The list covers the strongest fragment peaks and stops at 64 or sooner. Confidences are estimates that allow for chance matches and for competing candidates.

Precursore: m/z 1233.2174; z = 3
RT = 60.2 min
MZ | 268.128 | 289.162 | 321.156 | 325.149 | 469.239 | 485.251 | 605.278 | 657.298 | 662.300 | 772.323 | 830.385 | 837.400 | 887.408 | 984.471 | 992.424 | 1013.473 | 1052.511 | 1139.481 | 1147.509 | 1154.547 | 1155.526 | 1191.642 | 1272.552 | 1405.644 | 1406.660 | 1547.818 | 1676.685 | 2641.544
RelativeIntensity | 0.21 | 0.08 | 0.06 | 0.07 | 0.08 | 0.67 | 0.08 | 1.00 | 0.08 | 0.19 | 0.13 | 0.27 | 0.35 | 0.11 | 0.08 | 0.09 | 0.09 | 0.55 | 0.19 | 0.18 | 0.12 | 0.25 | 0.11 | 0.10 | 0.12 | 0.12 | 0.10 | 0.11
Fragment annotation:
ion	m/z
y3 +FYR	485.25
y5 +GD	657.30
y6 +D	772.32
y8 +GY	992.42
y9 +F	1139.48
y25(2+)	1272.55
b6	605.28
b7 +G	662.30
b9 +PA	830.39
b10 +G	887.41
b11 +P	984.47
b13 +P[+15.9949]G	1154.55
b16 +PPG	1405.64
y2-17	321.16
internal-GPP[+15.9949]	268.13
internal-GPP[+15.9949]G	325.15
Proposed sequence: GPQGHQGPAGPP[+15.9949]GPPGPP[+15.9949]GPPGVSGGGYDFGYDGDFYR (prob. 15%); or GPQGHQGPAGPP[+15.9949]GPPGPPGPP[+15.9949]GVSGGGYDFGYDGDFYR (prob. 15%)
The peaks do not settle the modification site.
Observed mass: 3696.630 Da

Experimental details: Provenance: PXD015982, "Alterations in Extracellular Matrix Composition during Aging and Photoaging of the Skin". The material is from Homo sapiens. Conditions of this sample: material: skin, hip; extract: insoluble ECM fraction (CNBr digest). Digestion was done with trypsin. The instrument in this experiment was LTQ Orbitrap Velos.